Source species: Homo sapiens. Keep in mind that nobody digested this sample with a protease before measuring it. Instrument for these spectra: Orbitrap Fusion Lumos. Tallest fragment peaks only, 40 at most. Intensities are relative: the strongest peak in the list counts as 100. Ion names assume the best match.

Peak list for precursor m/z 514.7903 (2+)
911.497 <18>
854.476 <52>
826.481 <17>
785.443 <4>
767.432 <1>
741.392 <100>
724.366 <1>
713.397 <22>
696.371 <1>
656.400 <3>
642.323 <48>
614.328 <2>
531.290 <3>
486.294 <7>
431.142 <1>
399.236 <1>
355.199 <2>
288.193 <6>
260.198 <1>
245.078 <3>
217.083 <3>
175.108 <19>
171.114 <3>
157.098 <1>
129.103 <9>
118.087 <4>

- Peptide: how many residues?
  9 residues long.

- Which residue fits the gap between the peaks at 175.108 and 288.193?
  Spacing 113.085 -> leucine or isoleucine (L/I), residue mass 113.084.

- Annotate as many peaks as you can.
  118.087 is y1+ | 175.108 is y2+ | 288.193 is y3+ | 399.236 is b3+ | 642.323 is b5+ | 741.392 is b6+ | 854.476 is b7+ | 911.497 is b8+ | 157.098 is y2-H2O+ | 724.366 is b6-NH3+ | 614.328 is a5+ | 713.397 is a6+ | 826.481 is a7+ | 171.114 is internal-IG

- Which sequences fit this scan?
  {"RLEDQVIGV": "99%"}
Another precursor seems to contribute: DEEGLPEKL (2+, m/z 515.26): 245.078 is b2+ | 260.198 is y2+ | 431.142 is b4+ | 486.294 is y4+ | 656.400 is y6+ | 785.443 is y7+